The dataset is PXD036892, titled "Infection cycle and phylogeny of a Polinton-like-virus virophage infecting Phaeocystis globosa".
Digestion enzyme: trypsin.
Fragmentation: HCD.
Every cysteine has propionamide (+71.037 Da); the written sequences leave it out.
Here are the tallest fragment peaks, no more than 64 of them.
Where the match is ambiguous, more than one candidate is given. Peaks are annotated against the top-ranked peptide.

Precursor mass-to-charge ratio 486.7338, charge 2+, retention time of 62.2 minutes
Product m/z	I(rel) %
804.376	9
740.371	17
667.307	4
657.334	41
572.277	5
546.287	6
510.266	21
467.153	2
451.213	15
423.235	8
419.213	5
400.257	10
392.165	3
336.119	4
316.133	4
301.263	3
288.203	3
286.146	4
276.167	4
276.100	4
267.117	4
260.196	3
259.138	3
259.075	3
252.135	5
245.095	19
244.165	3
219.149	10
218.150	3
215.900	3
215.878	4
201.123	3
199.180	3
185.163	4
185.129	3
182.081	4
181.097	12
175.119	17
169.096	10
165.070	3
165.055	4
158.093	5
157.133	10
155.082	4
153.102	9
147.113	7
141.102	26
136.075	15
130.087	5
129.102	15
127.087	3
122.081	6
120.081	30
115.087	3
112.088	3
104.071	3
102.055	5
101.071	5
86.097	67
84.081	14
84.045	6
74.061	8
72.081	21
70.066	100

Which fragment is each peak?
[(175.119, "y1"), (276.167, "y2"), (423.235, "y3"), (510.266, "y4"), (657.334, "y5"), (804.376, "y6"), (451.213, "y7^2"), (169.096, "b2"), (316.133, "b3"), (158.093, "y1-NH3"), (259.138, "y2-NH3"), (740.371, "y6-CH4SO"), (419.213, "y7-CH4SO^2"), (252.135, "b3-CH4SO"), (141.102, "a2"), (245.095, "internal-PM[Oxidation]"), (392.165, "internal-PM[Oxidation]F"), (70.066, "imm P"), (74.061, "imm T"), (112.088, "imm R-NH3"), (120.081, "imm F")]

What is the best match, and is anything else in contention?
1. APM[Oxidation]FSFTR	0.99

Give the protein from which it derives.
carbamoyl-phosphate synthase (ammonia) (PANT1444_LOCUS1859, A0A7S0E0L7, Phaeocystis antarctica), residues 422 to 429; number of other genes with the same peptide: 1.